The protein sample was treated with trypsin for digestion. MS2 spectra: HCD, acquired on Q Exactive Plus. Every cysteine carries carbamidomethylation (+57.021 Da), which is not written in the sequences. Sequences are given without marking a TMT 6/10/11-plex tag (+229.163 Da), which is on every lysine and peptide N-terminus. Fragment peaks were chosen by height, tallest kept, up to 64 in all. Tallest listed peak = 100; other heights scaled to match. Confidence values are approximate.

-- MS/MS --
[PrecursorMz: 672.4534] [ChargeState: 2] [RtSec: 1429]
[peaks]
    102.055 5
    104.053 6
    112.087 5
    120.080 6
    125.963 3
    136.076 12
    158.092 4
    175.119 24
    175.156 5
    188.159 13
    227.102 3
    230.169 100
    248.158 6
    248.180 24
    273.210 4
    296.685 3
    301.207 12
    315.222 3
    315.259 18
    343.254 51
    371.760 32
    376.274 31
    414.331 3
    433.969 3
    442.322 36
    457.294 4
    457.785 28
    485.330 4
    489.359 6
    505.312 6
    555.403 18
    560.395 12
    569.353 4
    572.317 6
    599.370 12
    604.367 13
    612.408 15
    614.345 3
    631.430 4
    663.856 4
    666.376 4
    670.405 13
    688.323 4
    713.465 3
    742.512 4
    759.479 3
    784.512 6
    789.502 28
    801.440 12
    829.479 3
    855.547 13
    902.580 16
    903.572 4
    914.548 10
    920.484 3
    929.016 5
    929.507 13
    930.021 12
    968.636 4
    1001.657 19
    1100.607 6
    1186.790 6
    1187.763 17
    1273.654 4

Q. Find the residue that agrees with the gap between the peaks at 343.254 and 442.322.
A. For a gap of 99.068, the match is valine (V), with residue mass 99.068.

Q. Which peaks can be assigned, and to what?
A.
ion	m/z
y1	376.274
y2	489.359
y3	560.395
y4	631.430
y6	789.502
y7	902.580
y8	1001.657
b1	343.254
b2	442.322
b3	555.403
b5	713.465
b6	784.512
b7	855.547
b8	968.636
a1	315.259
a2	414.331
cleaved tag	230.169

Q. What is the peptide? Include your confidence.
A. IVIGTAALK (99%)
Probable co-eluting peptide: AALNAMLADGDIPKR/3 at m/z 672.05, with y1 175.119, b3 485.330, b4 599.370, b5 670.405, y4 742.512